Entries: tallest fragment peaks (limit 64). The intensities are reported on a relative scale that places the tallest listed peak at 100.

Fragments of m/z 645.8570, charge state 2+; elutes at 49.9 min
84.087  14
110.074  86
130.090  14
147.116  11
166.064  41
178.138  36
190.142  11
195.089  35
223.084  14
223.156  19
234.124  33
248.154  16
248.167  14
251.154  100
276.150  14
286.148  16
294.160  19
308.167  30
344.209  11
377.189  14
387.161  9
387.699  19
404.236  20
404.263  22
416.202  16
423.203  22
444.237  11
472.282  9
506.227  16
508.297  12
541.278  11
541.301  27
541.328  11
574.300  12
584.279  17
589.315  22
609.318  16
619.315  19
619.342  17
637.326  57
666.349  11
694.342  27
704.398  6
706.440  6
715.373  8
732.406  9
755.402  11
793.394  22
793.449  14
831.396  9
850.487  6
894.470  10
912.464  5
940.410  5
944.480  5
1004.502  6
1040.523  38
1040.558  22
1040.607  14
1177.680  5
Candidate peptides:
1. IHGDLTLHGVTK 0.99
Precursor mass error: -7.5 ppm; Intensity explained: 36%
Peak annotations: 130.090: y1-NH3 | 147.116: y1 | 223.156: a2 | 248.154: y2 | 251.154: b2 | 308.167: b3 | 404.263: y4 | 423.203: b4 | 444.237: b8^2 | 541.301: y5 | 589.315: y11^2 | 619.315: b6-H2O | 637.326: b6 | 732.406: b7-H2O | 850.487: y8-H2O | 944.480: b9 | 1040.558: y10

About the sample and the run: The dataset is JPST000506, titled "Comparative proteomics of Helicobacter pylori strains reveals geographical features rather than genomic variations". Sample conditions: organism: Helicobacter pylori. Proteolysis: trypsin.